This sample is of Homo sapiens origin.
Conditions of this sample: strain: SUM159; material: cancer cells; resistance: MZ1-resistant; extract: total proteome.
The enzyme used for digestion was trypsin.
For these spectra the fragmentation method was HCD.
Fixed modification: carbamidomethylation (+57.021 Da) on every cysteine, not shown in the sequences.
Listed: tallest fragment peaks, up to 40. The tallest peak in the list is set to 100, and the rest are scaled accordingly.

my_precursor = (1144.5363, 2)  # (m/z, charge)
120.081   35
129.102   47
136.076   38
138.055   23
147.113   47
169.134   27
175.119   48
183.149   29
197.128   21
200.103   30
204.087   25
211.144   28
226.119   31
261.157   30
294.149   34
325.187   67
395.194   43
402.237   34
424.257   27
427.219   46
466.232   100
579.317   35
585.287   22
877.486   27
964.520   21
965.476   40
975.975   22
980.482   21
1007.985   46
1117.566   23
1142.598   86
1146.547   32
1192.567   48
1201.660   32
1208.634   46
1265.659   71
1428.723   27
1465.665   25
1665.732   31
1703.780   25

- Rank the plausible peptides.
  GESPLTDCYGPFSGQLIATM(ox)K
Confidence in the match: confident, 99%

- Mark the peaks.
  466.232 → y4+
1265.659 → y12+
129.102 → y1-H2O+
147.113 → y1+
427.219 → ESPL internal
1208.634 → y11+
1007.985 → y18++
395.194 → y3+
136.076 → immonium Y
579.317 → y5+
120.081 → immonium F
294.149 → y2+
402.237 → y4-CH4SO+
1201.660 → y12-CH4SO+
183.149 → PL-CO internal
211.144 → PL internal
877.486 → y8+
1428.723 → y13+
1703.780 → y15+
585.287 → b6+
964.520 → y9+

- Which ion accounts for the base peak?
  m/z 466.232 corresponds to y4+, i.e. the last 4 residues (ATMK), charge 1+.

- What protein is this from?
  Elongation factor-like GTPase 1 (EFL1, Q7Z2Z2), residues 946 to 966.

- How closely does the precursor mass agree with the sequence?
  With a calculated m/z of 1144.5323, the error comes to +3.5 ppm.

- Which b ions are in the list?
  b6.